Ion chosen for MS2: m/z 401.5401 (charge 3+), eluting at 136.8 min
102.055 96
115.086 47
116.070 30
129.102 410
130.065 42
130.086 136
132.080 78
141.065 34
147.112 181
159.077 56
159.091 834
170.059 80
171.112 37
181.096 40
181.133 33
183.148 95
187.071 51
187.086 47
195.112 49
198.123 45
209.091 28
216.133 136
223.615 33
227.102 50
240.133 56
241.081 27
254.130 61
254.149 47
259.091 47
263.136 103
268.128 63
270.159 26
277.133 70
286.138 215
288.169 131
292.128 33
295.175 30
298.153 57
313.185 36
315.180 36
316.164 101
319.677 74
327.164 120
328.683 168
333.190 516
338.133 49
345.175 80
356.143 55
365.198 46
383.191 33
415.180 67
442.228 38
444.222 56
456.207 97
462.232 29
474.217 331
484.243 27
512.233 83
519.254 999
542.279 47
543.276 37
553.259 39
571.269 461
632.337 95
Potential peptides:
1) SKEEPIGEWK: 0.99
Chemical formula: C54H83N13O18
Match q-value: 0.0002
Measured neutral mass: 1201.598 Da
Residues the ladder does not order: S1-K2
Labelled peaks: [(519.25, "y4"), (159.09, "imm W"), (333.19, "y2"), (571.27, "b5"), (129.10, "y1-H2O"), (474.22, "b4"), (286.14, "b5++"), (147.11, "y1"), (130.09, "y1-NH3"), (216.13, "b2"), (327.16, "b3-H2O"), (316.16, "y2-NH3"), (456.21, "b4-H2O"), (102.06, "imm E"), (632.34, "y5"), (345.18, "b3"), (277.13, "b5-H2O++"), (444.22, "y3-H2O"), (159.08, "internal-GE-CO"), (356.14, "internal-EEP"), (187.07, "internal-GE"), (227.10, "internal-EP"), (338.13, "internal-EEP-H2O"), (259.09, "internal-EE"), (365.20, "y6++"), (198.12, "b2-H2O"), (553.26, "b5-H2O"), (171.11, "internal-IG"), (543.28, "a5"), (315.18, "y2-H2O"), (462.23, "y3"), (209.09, "internal-EP-H2O"), (241.08, "internal-EE-H2O")]

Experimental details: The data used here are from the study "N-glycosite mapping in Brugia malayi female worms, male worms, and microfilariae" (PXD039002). Organism: Brugia malayi. The sample: material: whole worms; time: adult male; treatment: PNGase F deglycosylation in 18O water; extract: total tryptic peptides (no enrichment). Enzymatic digestion was performed using trypsin. Instrument for these spectra: Q Exactive.